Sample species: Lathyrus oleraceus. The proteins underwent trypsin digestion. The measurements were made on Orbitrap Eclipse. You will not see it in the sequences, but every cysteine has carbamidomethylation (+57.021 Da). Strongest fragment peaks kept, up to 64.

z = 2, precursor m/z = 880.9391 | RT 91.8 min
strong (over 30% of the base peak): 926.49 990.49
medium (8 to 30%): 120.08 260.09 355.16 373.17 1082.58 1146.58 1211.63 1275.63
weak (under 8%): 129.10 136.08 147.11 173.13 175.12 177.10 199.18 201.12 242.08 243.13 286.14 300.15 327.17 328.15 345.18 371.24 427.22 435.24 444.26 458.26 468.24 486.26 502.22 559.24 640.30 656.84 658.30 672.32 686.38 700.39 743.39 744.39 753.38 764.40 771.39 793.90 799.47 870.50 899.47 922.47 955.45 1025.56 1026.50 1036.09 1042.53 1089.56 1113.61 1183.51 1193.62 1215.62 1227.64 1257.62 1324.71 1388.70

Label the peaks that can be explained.
175.12 [y1 +R] | 435.24 [y3 +M[Oxidation]L] | 764.40 [y6 +TLD] | 990.49 [y8 +PE] | 1089.56 [y9 +V] | 1146.58 [y10 +G] | 1275.63 [y11 +E] | 1388.70 [y12 +I] | 260.09 [b3 +GDS] | 373.17 [b4 +L] | 486.26 [b5 +I] | 672.32 [b7 +EG] | 771.39 [b8 +V] | 1211.63 [b12] | 700.39 [y6-CH4SO] | 926.49 [y8-CH4SO] | 1025.56 [y9-CH4SO] | 1082.58 [y10-CH4SO] | 1257.62 [y11-H2O] | 1324.71 [y12-CH4SO] | 242.08 [b3-H2O] | 355.16 [b4-H2O] | 468.24 [b5-H2O] | 753.38 [b8-H2O] | 345.18 [a4] | 458.26 [a5] | 743.39 [a8] | 173.13 [int SL-CO] | 201.12 [int SL] | 243.13 [int IE] | 286.14 [int EGV] | 300.15 [int IEG] | 328.15 [int PET] | 427.22 [int VPET]

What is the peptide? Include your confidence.
GDSLIEGVPETLDM[Oxidation]LR [99%]

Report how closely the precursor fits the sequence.
Against the calculated m/z of 880.9404, the error is -1.5 ppm.

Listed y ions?
y1, y3, y6, y8, y9, y10, y11 and y12.